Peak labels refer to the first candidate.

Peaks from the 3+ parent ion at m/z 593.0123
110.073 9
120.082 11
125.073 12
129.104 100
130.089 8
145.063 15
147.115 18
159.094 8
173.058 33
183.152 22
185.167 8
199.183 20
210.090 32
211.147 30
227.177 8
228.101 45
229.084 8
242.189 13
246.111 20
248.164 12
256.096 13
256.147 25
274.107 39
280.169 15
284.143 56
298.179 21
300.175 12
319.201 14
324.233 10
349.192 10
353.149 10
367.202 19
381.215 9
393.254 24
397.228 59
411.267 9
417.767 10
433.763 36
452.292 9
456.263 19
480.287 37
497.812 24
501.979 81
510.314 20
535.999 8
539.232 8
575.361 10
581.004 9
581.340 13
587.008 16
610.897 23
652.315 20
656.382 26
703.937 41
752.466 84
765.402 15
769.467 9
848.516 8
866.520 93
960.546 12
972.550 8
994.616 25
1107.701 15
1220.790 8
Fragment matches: [(110.073, "immonium H"), (129.104, "y1-H2O+"), (130.089, "y1-NH3+"), (145.063, "a2+"), (147.115, "y1+"), (159.094, "immonium W"), (173.058, "b2+"), (183.152, "int. PL-CO"), (199.183, "int. LI-CO"), (211.147, "int. PL"), (227.177, "int. LI"), (242.189, "int. IK"), (246.111, "a3+"), (248.164, "y2+"), (256.096, "b3-H2O+"), (256.147, "int. PW-CO"), (274.107, "b3+"), (280.169, "int. PLS-H2O"), (284.143, "int. PW"), (298.179, "int. PLS"), (300.175, "int. WL"), (319.201, "y3+"), (353.149, "b4-H2O+"), (397.228, "int. PWL"), (411.267, "int. PLSI"), (433.763, "y8++"), (456.263, "y4+"), (497.812, "y9++"), (501.979, "y13+++"), (510.314, "int. PWLI"), (539.232, "b5-H2O+"), (587.008, "parent-H2O+++"), (610.897, "y11++"), (652.315, "b6-H2O+"), (656.382, "y6+"), (703.937, "y12++"), (752.466, "y13++"), (765.402, "b7-H2O+"), (769.467, "y7+"), (848.516, "y8-H2O+"), (866.520, "y8+"), (994.616, "y9+"), (1107.701, "y10+"), (1220.790, "y11+")]
Rank 1: N(+0.98)GTPWLIKPLSIHATK, firm
Modified residues: deamidation on N1 | Formula: C83H133N21O22 | Monoisotopic mass: 1775.9934 Da | Precursor mass error: +12.2 ppm | Backbone bonds with an ion: 13 of 15

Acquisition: Sample details: material: bacterial cells; medium: meat simulation medium; time: exponential growth phase. Peptides were generated by digestion with trypsin. The peptide ions were fragmented by HCD; the mass spectrometer was Q Exactive HF-X.